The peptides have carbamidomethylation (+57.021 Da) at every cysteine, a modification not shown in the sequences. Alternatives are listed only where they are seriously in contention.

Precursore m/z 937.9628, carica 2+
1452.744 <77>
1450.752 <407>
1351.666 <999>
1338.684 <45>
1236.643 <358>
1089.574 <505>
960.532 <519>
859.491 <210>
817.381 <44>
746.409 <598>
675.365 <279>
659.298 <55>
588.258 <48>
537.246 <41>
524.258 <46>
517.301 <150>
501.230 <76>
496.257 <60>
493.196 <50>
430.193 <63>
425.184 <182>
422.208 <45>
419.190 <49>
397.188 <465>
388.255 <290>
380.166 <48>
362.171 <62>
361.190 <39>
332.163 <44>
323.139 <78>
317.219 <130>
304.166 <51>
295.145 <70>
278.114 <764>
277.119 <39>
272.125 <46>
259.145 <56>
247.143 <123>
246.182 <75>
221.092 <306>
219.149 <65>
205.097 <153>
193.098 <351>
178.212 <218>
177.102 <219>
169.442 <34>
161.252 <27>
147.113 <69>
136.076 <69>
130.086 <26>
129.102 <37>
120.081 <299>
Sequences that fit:
* GYGFVDFETIASAEAAVK	99%
Modified residues: none; Formula: C86H127N19O28; Monoisotopic mass: 1873.9098 Da; Share of listed intensity explained: 88%; Cleavages seen: 15 of 17; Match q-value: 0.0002; Precursor neutral mass: 1873.911 Da
Peak assignments: y1 147.11 | y2 246.18 | y3 317.22 | y4 388.26 | y5 517.30 | y7 675.37 | y8 746.41 | y9 859.49 | y10 960.53 | y11 1089.57 | y12 1236.64 | y13 1351.67 | y14 1450.75 | b2 221.09 | b3 278.11 | b4 425.18 | b5 524.26 | y1-H2O 129.10 | y1-NH3 130.09 | a2 193.10 | a4 397.19 | a5 496.26 | GF-CO internal 177.10 | GF internal 205.10 | FV-CO internal 219.15 | FV internal 247.14 | AEA internal 272.13 | FE internal 277.12 | GFV internal 304.17 | FVD internal 362.17 | GFVD internal 419.19 | DFET internal 493.20 | F immonium 120.08 | Y immonium 136.08

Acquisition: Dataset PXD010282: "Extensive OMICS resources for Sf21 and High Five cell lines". The study's record names Spodoptera frugiperda and Trichoplusia ni. The peptides result from digestion with trypsin. Peaks come from MaxQuant's processed lists, in which most multiply charged fragments are given as 1+.